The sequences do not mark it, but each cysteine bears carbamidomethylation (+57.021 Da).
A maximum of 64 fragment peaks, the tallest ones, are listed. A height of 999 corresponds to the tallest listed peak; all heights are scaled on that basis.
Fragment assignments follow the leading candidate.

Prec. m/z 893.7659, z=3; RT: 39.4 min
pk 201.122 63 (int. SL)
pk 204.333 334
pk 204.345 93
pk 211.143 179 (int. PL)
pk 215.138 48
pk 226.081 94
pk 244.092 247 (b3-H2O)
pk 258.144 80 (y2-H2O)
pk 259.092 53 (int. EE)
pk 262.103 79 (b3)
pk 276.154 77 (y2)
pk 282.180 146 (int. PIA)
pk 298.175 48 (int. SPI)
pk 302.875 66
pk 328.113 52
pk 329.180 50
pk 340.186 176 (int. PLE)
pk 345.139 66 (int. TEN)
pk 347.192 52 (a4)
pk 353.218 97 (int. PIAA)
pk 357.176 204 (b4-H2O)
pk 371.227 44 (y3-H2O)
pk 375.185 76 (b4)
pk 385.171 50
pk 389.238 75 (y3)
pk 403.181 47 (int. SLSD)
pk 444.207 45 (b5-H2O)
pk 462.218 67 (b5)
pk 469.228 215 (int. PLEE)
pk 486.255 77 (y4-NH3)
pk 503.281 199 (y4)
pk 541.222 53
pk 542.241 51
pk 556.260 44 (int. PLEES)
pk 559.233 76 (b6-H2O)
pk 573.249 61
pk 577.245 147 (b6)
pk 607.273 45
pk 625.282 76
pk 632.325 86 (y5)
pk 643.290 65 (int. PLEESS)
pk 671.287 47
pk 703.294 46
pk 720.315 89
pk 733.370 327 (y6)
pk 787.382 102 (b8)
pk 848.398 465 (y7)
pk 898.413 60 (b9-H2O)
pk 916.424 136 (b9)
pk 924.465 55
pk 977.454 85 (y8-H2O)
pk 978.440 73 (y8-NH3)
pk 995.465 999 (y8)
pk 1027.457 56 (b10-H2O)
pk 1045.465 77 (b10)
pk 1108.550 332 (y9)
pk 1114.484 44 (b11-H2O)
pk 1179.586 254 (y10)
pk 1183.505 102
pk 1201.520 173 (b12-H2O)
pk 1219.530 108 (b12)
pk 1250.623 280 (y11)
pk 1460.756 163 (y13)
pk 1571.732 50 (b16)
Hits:
  SSSLSDPLEESSPIAAIFDTENLEK (confidence 99%)
Theoretical neutral mass: 2678.2811 Da
Precursor mass error: -1.9 ppm
Explained intensity: 82%
Bond coverage: 18 of 24
Species: Mus musculus
Precursor neutral mass: 2678.276 Da
Residues the ladder does not order: P7-L8, P13-I14, E24-K25

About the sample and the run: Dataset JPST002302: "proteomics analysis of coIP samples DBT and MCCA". Biological source: Mus musculus. Recorded for this sample: genotype: wild type; treatment: anti-MCCA antibody pull-down. Cleavage enzyme: trypsin. Acquired on Q Exactive with HCD.